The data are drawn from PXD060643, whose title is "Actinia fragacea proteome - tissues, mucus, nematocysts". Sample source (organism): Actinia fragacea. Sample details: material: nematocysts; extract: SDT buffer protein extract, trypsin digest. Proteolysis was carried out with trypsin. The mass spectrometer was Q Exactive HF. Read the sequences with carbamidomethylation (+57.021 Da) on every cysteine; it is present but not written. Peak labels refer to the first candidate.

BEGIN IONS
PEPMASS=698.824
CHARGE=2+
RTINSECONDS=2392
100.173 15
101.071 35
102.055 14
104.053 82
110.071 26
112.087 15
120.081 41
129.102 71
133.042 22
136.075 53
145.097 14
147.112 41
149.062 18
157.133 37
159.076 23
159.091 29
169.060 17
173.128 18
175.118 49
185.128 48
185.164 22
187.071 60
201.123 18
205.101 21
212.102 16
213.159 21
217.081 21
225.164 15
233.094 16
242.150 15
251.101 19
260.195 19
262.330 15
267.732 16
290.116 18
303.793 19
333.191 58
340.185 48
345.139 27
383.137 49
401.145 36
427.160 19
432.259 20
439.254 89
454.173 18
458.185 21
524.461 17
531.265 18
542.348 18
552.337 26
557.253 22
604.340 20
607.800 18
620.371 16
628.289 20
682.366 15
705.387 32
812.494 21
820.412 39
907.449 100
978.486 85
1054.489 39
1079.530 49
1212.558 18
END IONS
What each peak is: [(147.112, "y1"), (333.191, "y2"), (432.259, "y3"), (604.340, "y5"), (705.387, "y6"), (820.412, "y7"), (907.449, "y8"), (978.486, "y9"), (1079.530, "y10"), (187.071, "b2"), (129.102, "y1-18"), (531.265, "y10-18^2"), (169.060, "b2-18"), (401.145, "b4-18"), (102.055, "a1"), (159.076, "a2"), (290.116, "a3"), (104.053, "imm(M)"), (159.091, "imm(W)")]
Candidate: EGMTASDTATVWK (very strong)
Mods: none
Calculated mass: 1395.6340 Da
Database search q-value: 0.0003